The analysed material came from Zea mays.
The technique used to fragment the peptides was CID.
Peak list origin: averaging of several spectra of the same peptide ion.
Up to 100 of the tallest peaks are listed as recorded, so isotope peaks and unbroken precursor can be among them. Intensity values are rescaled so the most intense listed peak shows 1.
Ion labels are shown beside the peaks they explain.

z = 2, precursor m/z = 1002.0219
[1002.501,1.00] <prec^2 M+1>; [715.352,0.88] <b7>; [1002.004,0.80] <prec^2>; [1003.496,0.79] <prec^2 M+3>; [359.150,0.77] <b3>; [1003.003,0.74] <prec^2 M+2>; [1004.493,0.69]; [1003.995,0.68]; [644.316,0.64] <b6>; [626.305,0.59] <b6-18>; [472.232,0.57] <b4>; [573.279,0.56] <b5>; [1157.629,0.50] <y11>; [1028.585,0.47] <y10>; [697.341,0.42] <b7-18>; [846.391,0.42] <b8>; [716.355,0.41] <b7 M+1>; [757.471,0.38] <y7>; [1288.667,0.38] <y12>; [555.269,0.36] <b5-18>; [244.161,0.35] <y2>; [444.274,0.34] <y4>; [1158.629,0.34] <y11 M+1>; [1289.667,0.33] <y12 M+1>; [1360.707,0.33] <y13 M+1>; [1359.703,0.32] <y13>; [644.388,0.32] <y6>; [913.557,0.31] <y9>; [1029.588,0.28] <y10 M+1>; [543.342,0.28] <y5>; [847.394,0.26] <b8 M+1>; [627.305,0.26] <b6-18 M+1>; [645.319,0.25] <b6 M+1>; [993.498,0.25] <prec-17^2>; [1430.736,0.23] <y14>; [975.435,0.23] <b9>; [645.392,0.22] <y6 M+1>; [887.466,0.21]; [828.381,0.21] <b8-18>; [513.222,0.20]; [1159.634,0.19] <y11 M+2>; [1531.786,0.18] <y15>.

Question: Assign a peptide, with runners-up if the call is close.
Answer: TEQITAAMEN(+0.98)GVLTVTVPK [very high, 99%]

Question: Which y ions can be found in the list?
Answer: y2, y4, y5, y6, y7, y9, y10, y11, y12, y13, y14 and y15.

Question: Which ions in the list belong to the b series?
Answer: b3, b4, b5, b6, b7, b8 and b9.

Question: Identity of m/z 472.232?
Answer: m/z 472.232: b4, the first 4 residues (TEQI), charge 1+.